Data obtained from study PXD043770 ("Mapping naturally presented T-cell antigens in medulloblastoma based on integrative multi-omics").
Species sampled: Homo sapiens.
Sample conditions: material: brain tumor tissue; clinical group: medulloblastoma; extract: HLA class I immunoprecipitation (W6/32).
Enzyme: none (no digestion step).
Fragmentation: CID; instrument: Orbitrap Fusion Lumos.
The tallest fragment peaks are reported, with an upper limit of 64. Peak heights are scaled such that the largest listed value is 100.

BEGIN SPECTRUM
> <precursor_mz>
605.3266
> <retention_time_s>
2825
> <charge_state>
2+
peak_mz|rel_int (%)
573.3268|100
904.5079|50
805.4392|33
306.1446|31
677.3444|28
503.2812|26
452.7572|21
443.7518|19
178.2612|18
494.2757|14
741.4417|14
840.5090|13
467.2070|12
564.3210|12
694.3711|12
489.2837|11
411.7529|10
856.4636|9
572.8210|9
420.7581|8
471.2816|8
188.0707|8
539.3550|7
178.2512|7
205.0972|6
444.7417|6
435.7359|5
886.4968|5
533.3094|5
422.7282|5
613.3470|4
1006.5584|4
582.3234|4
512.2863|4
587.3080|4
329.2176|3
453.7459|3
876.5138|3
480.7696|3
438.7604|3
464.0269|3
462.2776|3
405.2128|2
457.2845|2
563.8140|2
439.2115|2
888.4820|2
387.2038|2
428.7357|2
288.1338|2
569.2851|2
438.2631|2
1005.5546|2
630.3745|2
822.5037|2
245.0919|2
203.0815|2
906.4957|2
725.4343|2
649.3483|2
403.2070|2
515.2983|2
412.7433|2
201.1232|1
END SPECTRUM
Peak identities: internal VT (201.1232), y1 (205.0972), y2-H2O (288.1338), y2 (306.1446), internal KVT (329.2176), y3-H2O (387.2038), b3-CH4SO (403.2070), y3 (405.2128), a3 (439.2115), b7-H2O(2+) (443.7518), b7(2+) (452.7572), b3 (467.2070), b8-H2O(2+) (494.2757), b8(2+) (503.2812), y4-H2O (515.2983), y4 (533.3094), internal PLKVT (539.3550), parent-CH4SO(2+) (573.3268), b5-CH4SO (613.3470), a5 (649.3483), b5 (677.3444), y6-H2O (725.4343), b6-CH4SO (741.4417), b6 (805.4392), b7-CH4SO (840.5090), a7 (876.5138), b7-H2O (886.4968), b7 (904.5079), b8 (1005.5546)
Peptide candidates: {"RM[Oxidation]YPLKVTW": 0.99}
Monoisotopic mass: 1208.6376 Da; Cleavages seen: 5 of 8; Protein: Sodium/potassium-transporting ATPase subunit alpha-2 (ATP1A2, P50993); Location: 976-984; Observed mass: 1208.639 Da; Stretches of unproven order: R1-Y3, P4-L5